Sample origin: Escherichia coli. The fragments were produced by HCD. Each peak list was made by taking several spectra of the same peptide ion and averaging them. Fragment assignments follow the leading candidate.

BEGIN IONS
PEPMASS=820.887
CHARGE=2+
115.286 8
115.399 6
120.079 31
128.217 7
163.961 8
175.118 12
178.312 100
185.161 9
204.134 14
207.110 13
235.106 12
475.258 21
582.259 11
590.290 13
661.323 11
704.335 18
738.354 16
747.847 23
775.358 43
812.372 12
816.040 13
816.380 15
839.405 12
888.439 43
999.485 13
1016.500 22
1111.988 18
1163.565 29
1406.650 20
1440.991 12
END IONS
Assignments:
* 120.079 = imm(F)
* 204.134 = y(2)
* 207.110 = a(2)
* 235.106 = b(2)
* 475.258 = y(4)
* 590.290 = y(5)
* 661.323 = y(6)
* 738.354 = y(14)-H2O^2+
* 747.847 = b(14)^2+
* 775.358 = y(7)
* 812.372 = precursor-NH3^2+
* 888.439 = y(8)
* 999.485 = y(9)-NH3
* 1016.500 = y(9)
* 1163.565 = y(10)
* 1406.650 = y(13)
Match: FSGGEFQLNADRDGK (prob. 99%)
Molecular formula: C70H105N21O25
Theoretical neutral mass: 1639.7590 Da
Explained intensity: 57%
Bonds covered: 10 of 14
Residues the ladder does not order: F1-S2, G3-E5, R12-D13